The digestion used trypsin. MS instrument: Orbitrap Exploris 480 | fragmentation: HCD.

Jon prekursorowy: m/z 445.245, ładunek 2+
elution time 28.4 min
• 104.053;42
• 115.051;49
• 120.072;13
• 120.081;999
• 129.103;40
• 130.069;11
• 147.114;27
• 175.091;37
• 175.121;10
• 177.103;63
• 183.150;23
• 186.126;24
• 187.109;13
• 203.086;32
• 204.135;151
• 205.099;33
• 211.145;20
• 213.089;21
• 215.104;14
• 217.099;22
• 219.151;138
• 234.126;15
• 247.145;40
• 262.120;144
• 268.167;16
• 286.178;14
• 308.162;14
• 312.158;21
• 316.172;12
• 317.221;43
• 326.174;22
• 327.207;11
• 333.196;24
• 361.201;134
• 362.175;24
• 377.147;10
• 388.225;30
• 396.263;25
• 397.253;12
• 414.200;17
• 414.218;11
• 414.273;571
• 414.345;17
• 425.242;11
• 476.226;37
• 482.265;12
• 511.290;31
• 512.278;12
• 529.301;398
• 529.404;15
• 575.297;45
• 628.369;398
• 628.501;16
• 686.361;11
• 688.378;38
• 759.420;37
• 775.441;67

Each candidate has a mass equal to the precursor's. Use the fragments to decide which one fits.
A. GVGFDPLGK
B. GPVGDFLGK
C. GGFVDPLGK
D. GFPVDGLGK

Option C.

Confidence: 99%
Interpreted peaks:
b2	115.051
immonium F	120.081
y1-H2O	129.103
y1	147.114
internal-GF-CO	177.103
internal-PL-CO	183.150
y2-H2O	186.126
y2-NH3	187.109
y2	204.135
internal-GF	205.099
internal-PL	211.145
internal-DP	213.089
internal-VD	215.104
internal-FV-CO	219.151
a3	234.126
internal-FV	247.145
b3	262.120
internal-PLG	268.167
internal-VDP	312.158
y3	317.221
internal-DPL	326.174
internal-FVD	362.175
y7^2	388.225
y4-H2O	396.263
y4	414.273
internal-VDPL	425.242
y5-H2O	511.290
y5-NH3	512.278
y5	529.301
y6	628.369
b7	686.361
y7	775.441